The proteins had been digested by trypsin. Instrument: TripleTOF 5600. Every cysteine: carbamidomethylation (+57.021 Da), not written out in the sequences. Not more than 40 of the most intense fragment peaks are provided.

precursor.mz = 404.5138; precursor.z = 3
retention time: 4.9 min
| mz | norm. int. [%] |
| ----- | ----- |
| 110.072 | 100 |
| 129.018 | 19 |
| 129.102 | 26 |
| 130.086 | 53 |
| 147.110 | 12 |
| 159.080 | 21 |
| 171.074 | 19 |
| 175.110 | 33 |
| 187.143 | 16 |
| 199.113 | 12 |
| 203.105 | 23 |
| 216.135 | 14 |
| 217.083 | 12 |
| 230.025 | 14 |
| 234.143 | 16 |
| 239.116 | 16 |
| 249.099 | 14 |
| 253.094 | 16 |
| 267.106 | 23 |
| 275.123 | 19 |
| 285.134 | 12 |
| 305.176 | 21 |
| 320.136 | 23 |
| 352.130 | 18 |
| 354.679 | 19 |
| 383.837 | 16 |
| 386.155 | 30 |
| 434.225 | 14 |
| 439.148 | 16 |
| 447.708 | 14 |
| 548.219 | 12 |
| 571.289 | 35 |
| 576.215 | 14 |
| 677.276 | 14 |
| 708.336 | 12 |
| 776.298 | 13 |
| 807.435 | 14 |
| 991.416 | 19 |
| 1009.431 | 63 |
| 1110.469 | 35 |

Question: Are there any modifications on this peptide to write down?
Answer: No, there is none to report.

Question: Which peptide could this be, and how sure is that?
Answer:
- TTDADHHEASK	99%

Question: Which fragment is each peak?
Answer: H immonium at 110.072; y1-H2O at 129.102; y1-NH3 at 130.086; y1 at 147.110; int. AS at 159.080; a2 at 175.110; b2 at 203.105; y2-H2O at 216.135; int. TD at 217.083; y2 at 234.143; int. HE-CO at 239.116; int. HE-H2O at 249.099; int. DH at 253.094; int. HE at 267.106; int. HH at 275.123; y3 at 305.176; y6²⁺ at 354.679; y4 at 434.225; y8²⁺ at 447.708; y5 at 571.289; y6 at 708.336; y9-H2O at 991.416; y9 at 1009.431; y10 at 1110.469

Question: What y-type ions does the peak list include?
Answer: y1, y2, y3, y4, y5, y6, y8, y9 and y10.

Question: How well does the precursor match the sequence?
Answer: The error is -1.5 ppm, given a calculated m/z of 404.5144.

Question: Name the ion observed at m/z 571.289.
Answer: The peak at m/z 571.289 is the ion y5, which here means the last 5 residues (HEASK), charge 1+.